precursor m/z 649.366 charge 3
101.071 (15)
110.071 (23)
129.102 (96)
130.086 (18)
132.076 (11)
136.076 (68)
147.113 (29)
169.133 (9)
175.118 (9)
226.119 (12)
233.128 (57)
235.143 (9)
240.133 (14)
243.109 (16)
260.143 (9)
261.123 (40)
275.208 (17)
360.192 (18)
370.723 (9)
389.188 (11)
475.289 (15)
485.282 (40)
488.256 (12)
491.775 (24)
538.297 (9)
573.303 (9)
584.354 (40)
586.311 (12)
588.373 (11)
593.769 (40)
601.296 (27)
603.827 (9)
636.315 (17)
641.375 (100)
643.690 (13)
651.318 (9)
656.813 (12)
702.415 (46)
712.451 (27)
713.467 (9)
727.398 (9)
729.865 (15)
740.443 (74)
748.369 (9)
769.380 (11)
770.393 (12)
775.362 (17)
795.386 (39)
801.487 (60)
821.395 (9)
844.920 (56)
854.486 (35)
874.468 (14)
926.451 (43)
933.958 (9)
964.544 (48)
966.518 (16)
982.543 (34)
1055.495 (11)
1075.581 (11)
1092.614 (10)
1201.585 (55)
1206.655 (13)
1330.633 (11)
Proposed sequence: RQSIVGVNQYVNLAEKK [0.99]
Mods: none; Monoisotopic mass: 1945.0745 Da; Intensity explained: 57%; Bond coverage: 12 of 16
Peak annotations:
101.071 (15) <Imm-Q>
110.071 (23) <?>
129.102 (96) <y1-H2O>
130.086 (18) <y1-NH3>
132.076 (11) <?>
136.076 (68) <Imm-Y>
147.113 (29) <y1>
169.133 (9) <?>
175.118 (9) <?>
226.119 (12) <?>
233.128 (57) <?>
235.143 (9) <?>
240.133 (14) <?>
243.109 (16) <int. NQ>
260.143 (9) <?>
261.123 (40) <?>
275.208 (17) <y2>
360.192 (18) <?>
370.723 (9) <b7++>
389.188 (11) <?>
475.289 (15) <y4>
485.282 (40) <b4>
488.256 (12) <?>
491.775 (24) <b9++>
538.297 (9) <y9-NH3++>
573.303 (9) <b10++>
584.354 (40) <b5>
586.311 (12) <?>
588.373 (11) <y5>
593.769 (40) <?>
601.296 (27) <?>
603.827 (9) <y10++>
636.315 (17) <?>
641.375 (100) <b6>
643.690 (13) <parent-NH3+++>
651.318 (9) <?>
656.813 (12) <?>
702.415 (46) <y6>
712.451 (27) <a7>
713.467 (9) <?>
727.398 (9) <b13-H2O++>
729.865 (15) <?>
740.443 (74) <b7>
748.369 (9) <?>
769.380 (11) <?>
770.393 (12) <?>
775.362 (17) <?>
795.386 (39) <?>
801.487 (60) <y7>
821.395 (9) <?>
844.920 (56) <?>
854.486 (35) <b8>
874.468 (14) <?>
926.451 (43) <?>
933.958 (9) <?>
964.544 (48) <y8>
966.518 (16) <?>
982.543 (34) <b9>
1055.495 (11) <?>
1075.581 (11) <y9-NH3>
1092.614 (10) <y9>
1201.585 (55) <?>
1206.655 (13) <y10>
1330.633 (11) <?>

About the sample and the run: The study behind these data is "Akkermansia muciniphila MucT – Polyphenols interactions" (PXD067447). Derived from Akkermansia muciniphila ATCC BAA-835. The sample: strain: MucT (ATCC BAA-835); material: cells; medium: basal medium; treatment: vehicle control; time: 21 h. The digestion used trypsin. Instrument = Orbitrap Exploris 480; fragmentation = HCD.